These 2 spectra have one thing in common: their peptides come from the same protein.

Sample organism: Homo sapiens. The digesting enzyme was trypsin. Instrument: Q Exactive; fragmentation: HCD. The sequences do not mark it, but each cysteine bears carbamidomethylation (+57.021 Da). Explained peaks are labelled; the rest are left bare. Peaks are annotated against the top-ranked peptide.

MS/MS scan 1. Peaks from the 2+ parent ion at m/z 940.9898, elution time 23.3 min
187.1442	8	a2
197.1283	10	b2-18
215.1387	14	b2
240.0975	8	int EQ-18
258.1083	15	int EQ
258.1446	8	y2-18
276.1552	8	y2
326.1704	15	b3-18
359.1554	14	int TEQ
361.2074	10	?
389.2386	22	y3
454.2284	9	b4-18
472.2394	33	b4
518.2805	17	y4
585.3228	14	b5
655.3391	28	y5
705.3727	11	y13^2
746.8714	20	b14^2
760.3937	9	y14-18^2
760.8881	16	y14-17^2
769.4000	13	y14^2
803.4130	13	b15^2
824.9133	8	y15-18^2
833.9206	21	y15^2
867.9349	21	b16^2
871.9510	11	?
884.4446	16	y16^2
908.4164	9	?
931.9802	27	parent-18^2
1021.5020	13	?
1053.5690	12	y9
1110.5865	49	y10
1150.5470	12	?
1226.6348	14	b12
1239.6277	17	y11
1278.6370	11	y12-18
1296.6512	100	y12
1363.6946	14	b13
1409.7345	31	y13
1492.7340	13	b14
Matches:
1. LTEQLGEGGKNVHELEK, 0.99

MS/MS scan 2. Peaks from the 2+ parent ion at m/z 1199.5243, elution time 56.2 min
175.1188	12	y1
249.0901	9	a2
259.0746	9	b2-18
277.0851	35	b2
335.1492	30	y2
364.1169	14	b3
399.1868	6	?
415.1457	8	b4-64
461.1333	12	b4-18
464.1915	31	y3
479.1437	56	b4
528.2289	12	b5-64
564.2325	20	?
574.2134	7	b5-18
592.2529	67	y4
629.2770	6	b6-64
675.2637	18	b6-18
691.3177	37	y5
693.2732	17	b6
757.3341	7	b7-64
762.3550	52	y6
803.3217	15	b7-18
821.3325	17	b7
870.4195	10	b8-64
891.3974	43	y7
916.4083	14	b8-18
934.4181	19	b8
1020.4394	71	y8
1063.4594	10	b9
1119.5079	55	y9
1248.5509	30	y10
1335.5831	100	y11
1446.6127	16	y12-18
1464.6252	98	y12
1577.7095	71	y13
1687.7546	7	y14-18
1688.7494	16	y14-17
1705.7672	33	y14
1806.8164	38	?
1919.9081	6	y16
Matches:
1. M[Oxidation]ESDLTQLQ[Deamidated]SEVEEAVQECR, 0.99

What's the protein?
Myosin-6 (MYH6, P13533).